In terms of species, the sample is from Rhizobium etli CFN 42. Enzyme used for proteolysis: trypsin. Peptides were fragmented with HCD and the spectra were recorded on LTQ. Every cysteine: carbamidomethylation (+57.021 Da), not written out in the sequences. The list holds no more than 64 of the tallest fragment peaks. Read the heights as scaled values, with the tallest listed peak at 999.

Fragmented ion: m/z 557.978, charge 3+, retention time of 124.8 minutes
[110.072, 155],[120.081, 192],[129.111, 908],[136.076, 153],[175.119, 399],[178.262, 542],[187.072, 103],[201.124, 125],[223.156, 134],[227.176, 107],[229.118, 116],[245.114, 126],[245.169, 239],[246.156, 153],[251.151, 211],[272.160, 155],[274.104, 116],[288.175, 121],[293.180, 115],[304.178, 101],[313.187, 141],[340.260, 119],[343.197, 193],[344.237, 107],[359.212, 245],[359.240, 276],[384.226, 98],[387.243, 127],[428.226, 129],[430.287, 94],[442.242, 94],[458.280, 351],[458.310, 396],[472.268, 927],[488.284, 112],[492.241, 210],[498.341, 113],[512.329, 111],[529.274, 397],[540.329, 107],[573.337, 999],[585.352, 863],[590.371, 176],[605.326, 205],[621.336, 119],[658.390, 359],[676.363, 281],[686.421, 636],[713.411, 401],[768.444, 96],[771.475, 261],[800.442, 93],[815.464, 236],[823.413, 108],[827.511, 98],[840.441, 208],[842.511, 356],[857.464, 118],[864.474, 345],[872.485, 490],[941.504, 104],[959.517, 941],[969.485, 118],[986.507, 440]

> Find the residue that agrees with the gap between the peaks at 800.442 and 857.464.
Subtraction gives 57.022, which matches the residue mass of glycine (G) (57.021).

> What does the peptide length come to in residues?
15 residues in total.

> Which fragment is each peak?
175.119,y1 +R
246.156,y2 +A
359.240,y3 +L
458.310,y4 +V
573.337,y5 +D
686.421,y6 +I
815.464,y7 +E
872.485,y8 +G
959.517,y9 +S
304.178,b2 +RF
472.268,b4 +PA
585.352,b5 +L
293.180,b5++
713.411,b6 +Q
800.442,b7 +S
857.464,b8 +G
986.507,b9 +E
941.504,y9-H2O
676.363,y13-NH3++
840.441,b8-NH3
969.485,b9-NH3
187.072,int. GE
201.124,int. ID-CO
229.118,int. ID
274.104,int. SGE
313.187,int. ALQ
120.081,immonium F

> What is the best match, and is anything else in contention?
RFPALQSGEIDVLAR
Chance of being right: 99%

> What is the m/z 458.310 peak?
It is y4 at m/z 458.310: the last 4 residues (VLAR), charge 1+.